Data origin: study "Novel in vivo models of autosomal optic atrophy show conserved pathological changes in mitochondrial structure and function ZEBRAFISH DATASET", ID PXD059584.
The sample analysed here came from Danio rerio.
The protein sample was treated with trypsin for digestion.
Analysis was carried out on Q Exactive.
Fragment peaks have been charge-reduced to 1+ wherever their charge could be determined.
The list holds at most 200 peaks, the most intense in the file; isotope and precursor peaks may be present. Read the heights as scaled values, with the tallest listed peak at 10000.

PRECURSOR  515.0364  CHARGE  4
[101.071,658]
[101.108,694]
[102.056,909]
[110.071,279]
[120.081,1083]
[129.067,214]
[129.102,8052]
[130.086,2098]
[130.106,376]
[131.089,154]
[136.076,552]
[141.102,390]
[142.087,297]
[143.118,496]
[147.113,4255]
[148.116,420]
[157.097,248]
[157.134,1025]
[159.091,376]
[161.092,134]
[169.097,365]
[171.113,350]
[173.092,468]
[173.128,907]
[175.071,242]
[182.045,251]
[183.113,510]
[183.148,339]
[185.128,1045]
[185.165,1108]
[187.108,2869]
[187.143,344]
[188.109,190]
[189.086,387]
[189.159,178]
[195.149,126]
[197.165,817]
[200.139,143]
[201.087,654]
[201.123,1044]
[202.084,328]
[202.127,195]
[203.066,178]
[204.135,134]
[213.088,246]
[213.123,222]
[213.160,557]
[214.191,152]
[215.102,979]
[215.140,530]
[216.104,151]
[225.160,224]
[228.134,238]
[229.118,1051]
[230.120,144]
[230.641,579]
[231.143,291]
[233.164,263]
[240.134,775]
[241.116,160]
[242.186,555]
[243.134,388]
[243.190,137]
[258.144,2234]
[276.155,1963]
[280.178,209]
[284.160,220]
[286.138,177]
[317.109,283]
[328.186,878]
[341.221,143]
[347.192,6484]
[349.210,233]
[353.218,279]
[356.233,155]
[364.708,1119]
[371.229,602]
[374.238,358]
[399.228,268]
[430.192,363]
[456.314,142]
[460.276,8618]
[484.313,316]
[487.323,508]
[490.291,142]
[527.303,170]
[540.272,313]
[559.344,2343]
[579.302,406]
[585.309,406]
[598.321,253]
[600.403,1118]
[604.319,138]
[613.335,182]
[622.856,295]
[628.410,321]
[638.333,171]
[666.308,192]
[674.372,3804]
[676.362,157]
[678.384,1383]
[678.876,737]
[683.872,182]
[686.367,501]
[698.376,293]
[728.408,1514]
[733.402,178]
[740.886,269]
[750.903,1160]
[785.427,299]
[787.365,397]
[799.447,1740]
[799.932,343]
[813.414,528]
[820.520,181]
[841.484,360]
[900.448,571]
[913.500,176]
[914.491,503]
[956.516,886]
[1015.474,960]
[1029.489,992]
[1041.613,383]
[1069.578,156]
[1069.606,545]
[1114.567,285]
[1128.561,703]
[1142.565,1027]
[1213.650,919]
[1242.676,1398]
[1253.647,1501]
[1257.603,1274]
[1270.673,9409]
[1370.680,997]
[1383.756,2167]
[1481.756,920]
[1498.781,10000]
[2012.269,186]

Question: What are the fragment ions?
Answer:
147.113: y1 +K
276.155: y2 +E
347.192: y3 +A
460.276: y4 +L
230.641: y4²⁺
559.344: y5 +V
280.178: y5²⁺
674.372: y6 +D
242.186: b2 +KL
371.229: b3 +E
484.313: b4 +L
686.367: b6 +SD
956.516: b8 +NR
1069.606: b9 +I
1213.650: b11 +SG
1270.673: b12 +G
1383.756: b13 +L
1498.781: b14 +D
129.102: y1-H2O
130.086: y1-NH3
258.144: y2-H2O
225.160: b2-NH3
353.218: b3-H2O
598.321: b11-H2O²⁺
1253.647: b12-NH3
683.872: b13-NH3²⁺
1481.756: b14-NH3
740.886: b14-H2O²⁺
101.108: a1
214.191: a2
456.314: a4
1242.676: a12
143.118: internal GL-CO
157.134: internal LA-CO
171.113: internal GL
173.092: internal AE-CO
173.128: internal LS-CO
175.071: internal SD-CO
183.113: internal LS-H2O
185.128: internal LA
185.165: internal VL-CO
187.108: internal DV-CO
201.087: internal AE
201.123: internal LS
203.066: internal SD
213.160: internal VL
215.102: internal DV
215.140: internal LE-CO
228.134: internal GGL
229.118: internal LD
243.134: internal LE
286.138: internal GLD
317.109: internal SDN
328.186: internal LDV
430.192: internal LSDN
102.056: immonium E
130.106: y1-H2O+i
131.089: y1-NH3+i
148.116: y1+i
188.109: internal DV-CO+i
202.127: internal LS+i
216.104: internal DV+i
230.120: internal LD+i
231.143: y4²⁺+i
243.190: b2+i

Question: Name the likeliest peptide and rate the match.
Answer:
1. KLELSDNRISGGLDVLAEK (confidence 99%)

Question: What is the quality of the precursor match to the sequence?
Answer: Referenced to the computed m/z of 515.0364, the error is 0.0 ppm.